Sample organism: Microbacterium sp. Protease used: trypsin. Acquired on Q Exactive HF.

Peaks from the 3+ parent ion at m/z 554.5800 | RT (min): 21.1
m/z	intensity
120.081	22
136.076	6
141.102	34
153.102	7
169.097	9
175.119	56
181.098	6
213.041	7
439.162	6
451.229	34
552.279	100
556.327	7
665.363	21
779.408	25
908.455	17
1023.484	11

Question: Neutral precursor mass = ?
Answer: Mass (neutral) 1660.718 Da, computed as (m/z − 1.00728) × 3.

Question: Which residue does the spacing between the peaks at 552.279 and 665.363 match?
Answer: Observed 113.084, residue mass 113.084, matched to leucine or isoleucine (L/I).

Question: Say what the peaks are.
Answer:
175.119 → y1 +R
451.229 → y3 +FE
552.279 → y4 +T
665.363 → y5 +I
779.408 → y6 +N
908.455 → y7 +E
1023.484 → y8 +D
169.097 → b2 +AP
141.102 → a2
439.162 → internal-GEHD
120.081 → Imm-F

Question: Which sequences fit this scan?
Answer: APM[Oxidation]GEHDENITFER
Conf.: 99%

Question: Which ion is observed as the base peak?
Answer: Peak m/z 552.279 -> y4: the last 4 residues (TFER), charge 1+.

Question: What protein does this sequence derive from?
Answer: Phosphoribosylaminoimidazole-succinocarboxamide synthase (purC, A0A4Y3QJ15, Microbacterium testaceum), residues 181 to 194 (other genes whose proteins hold it: 2).

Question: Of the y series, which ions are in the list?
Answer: y1, y3, y4, y5, y6, y7 and y8.

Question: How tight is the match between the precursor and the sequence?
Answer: Expected m/z 554.5790; deviation +1.8 ppm.